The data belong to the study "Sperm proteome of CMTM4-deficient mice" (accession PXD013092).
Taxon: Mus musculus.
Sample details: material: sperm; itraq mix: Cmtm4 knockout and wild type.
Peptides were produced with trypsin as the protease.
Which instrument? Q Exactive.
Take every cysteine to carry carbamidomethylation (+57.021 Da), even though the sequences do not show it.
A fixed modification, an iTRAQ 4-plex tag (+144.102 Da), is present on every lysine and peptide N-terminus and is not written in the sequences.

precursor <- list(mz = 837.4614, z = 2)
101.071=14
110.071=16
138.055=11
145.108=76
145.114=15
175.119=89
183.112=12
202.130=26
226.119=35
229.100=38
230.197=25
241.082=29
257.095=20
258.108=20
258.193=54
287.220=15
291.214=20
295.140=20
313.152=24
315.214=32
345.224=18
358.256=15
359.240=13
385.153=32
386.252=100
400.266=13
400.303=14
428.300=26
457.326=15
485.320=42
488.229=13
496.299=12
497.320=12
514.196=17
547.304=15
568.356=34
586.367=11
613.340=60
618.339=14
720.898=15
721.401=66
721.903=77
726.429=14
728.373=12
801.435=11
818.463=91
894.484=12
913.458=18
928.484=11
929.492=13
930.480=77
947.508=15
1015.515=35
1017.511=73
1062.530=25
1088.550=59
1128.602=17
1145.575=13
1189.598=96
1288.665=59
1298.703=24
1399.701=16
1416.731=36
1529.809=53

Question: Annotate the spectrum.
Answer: 175.119 -> y1, 345.224 -> y3, 618.339 -> y5, 930.480 -> y8, 1017.511 -> y9, 1088.550 -> y10, 1189.598 -> y11, 1288.665 -> y12, 1416.731 -> y13, 258.193 -> b1, 386.252 -> b2, 485.320 -> b3, 586.367 -> b4, 488.229 -> y4-NH3, 913.458 -> y8-NH3, 1399.701 -> y13-NH3, 568.356 -> b4-H2O, 726.429 -> b6-H2O, 230.197 -> a1, 358.256 -> a2, 457.326 -> a3, 226.119 -> int PQ, 295.140 -> int SPQ-H2O, 313.152 -> int SPQ, 101.071 -> Q immonium, 145.108 -> intact tag

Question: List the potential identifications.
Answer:
1. LQVTASPQSLCGLR	99%